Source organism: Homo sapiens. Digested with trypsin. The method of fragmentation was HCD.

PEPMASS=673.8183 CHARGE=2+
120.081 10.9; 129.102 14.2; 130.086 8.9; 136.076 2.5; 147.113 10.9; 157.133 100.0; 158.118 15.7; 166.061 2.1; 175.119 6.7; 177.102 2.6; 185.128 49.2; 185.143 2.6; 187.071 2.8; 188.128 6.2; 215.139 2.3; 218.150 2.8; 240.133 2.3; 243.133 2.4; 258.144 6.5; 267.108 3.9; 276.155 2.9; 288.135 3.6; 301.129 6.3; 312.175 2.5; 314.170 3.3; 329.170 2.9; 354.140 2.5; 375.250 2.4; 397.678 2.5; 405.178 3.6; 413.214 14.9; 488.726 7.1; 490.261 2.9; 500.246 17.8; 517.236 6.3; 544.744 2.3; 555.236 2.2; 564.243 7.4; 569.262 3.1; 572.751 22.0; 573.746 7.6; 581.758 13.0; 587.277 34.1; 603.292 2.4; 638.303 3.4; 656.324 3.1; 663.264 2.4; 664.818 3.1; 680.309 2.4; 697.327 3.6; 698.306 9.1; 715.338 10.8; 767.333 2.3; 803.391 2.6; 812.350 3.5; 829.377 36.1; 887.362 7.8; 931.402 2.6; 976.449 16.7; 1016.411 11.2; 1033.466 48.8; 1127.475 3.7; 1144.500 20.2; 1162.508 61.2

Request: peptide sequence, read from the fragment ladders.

The precursor ion (m/z 673.8183, charge 2+) has a neutral mass of 1345.622 Da.

y series, read from the C-terminus, beginning at water plus a proton (19.018):
y1 147.113: +128.095 = K
y2 276.155: +129.042 = maybe E
y3 413.214: +137.059 = H
y4 500.246: +87.032 = S
y5 587.277: +87.031 = S
y6 715.338: +128.061 = Q
y7 829.377: +114.039 = N
y8 976.449: +147.072 = F
y9 1033.466: +57.017 = G
y10 1162.508: +129.042 = E
Difference between MH+ and the last y ion: 184.12 = maybe A + L/I; order not shown

b ions in order from the N-terminus, measured from a proton (1.007):
b2 185.128: +184.121 = maybe A + L/I; order not shown
b3 314.170: +129.042 = E

That gives <gap 184.121>EGFNQSSH<gap 129.042>K; these steps do not settle the rest.

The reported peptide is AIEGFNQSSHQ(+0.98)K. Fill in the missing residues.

AI weighs 184.121, for the gap of 184.121.
Q(+0.98) weighs 129.043, for the gap of 129.042.
The peptide's calculated mass is 1345.626 Da.

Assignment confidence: near certain
Assignments: 147.11 y1, 276.16 y2, 413.21 y3, 500.25 y4, 587.28 y5, 715.34 y6, 829.38 y7, 976.45 y8, 488.73 y8 2+, 1033.47 y9, 517.24 y9 2+, 1162.51 y10, 581.76 y10 2+, 638.30 y11 2+, 185.13 b2, 314.17 b3, 129.10 y1-H2O, 130.09 y1-NH3, 258.14 y2-H2O, 569.26 y5-H2O, 697.33 y6-H2O, 698.31 y6-NH3, 812.35 y7-NH3, 1144.50 y10-H2O, 572.75 y10-H2O 2+, 157.13 a2, 664.82 precursor-H2O 2+, 187.07 internal-EG, 215.14 internal-IE-CO, 243.13 internal-IE, 267.11 internal-HQ(+0.98), 354.14 internal-SHQ(+0.98), 120.08 immonium F